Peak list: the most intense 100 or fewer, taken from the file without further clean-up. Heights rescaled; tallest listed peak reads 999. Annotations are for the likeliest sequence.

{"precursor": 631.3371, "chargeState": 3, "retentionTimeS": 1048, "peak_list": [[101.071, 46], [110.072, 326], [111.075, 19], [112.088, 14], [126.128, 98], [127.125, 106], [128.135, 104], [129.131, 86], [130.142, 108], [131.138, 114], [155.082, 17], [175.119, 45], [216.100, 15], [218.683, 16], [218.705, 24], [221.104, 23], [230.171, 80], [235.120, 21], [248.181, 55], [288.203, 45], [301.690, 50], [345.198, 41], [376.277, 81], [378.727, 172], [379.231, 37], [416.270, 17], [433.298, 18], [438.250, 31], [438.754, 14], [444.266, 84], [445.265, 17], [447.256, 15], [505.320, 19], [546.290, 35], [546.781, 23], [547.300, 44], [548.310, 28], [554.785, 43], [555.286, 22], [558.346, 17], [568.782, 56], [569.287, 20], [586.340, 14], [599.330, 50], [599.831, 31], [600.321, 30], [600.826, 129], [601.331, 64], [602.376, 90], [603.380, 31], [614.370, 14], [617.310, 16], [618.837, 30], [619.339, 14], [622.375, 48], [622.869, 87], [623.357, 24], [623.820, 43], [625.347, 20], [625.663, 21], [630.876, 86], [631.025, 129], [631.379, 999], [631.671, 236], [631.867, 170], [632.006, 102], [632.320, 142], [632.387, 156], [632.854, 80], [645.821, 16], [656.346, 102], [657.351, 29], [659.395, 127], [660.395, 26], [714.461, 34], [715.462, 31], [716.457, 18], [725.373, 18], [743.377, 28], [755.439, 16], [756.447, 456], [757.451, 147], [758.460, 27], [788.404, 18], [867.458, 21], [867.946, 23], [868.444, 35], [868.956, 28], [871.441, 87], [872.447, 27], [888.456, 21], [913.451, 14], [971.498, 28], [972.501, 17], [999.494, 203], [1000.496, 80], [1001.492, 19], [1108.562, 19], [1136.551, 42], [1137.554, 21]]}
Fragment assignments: y1 +K(+229.16) at 376.277, y2 +E at 505.320, y3 +P at 602.376, y3++ at 301.690, y4 +G at 659.395, y5 +P at 756.447, y5++ at 378.727, y6++ +H at 447.256, y9++ +SQQ at 618.837, b1 +(+229.16)-D at 345.198, b2 +V at 444.266, b4 +PD at 656.346, b5 +S at 743.377, b6 +Q at 871.441, b7 +Q at 999.494, b8 +H at 1136.551, b8++ at 568.782, b9++ +P at 617.310, b10++ +G at 645.821, y6-H2O++ at 438.250, b5-H2O at 725.373, a2 at 416.270, a7 at 971.498, a8 at 1108.562, prec-NH3+++ at 625.663, internal PG at 155.082, internal SQ at 216.100, internal HP at 235.120, imm(Q) at 101.071, imm(H) at 110.072, whole tag at 230.171, reporter at 126.128, reporter at 127.125, reporter at 128.135, reporter at 129.131, reporter at 130.142, reporter at 131.138, imm(H) iso1 at 111.075, y5++ iso1 at 379.231, y6-H2O++ iso1 at 438.754, b2 iso1 at 445.265, b8++ iso1 at 569.287, y3 iso1 at 603.380, y9++ iso1 at 619.339, b4 iso1 at 657.351, y4 iso1 at 660.395, y5 iso1 at 757.451, y5 iso2 at 758.460, b6 iso1 at 872.447, a7 iso1 at 972.501, b7 iso1 at 1000.496, b7 iso2 at 1001.492, b8 iso1 at 1137.554
Proposed sequence: (+229.16)-DVPDSQQHPGPEK(+229.16)
Chance of being right: 99%
Modified residues: a TMT 6/10/11-plex tag on the N-terminus and a TMT 6/10/11-plex tag on K13
Chemical formula: C76[13C]8H132N20[15N]2O27
Calculated monoisotopic mass: 1890.9841 Da
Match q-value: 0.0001
Protein match: Bromodomain containing 4 (Brd4, D3ZGX8)
Residues: 584-596

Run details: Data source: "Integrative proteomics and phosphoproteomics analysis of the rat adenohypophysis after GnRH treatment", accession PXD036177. In terms of species, the sample is from Rattus norvegicus. The sample: material: adenohypophysis; multiplexed conditions: negative control and GnRH (gonadorelin) treated. Proteins were subjected to digestion with trypsin. Setup: Q Exactive HF, HCD.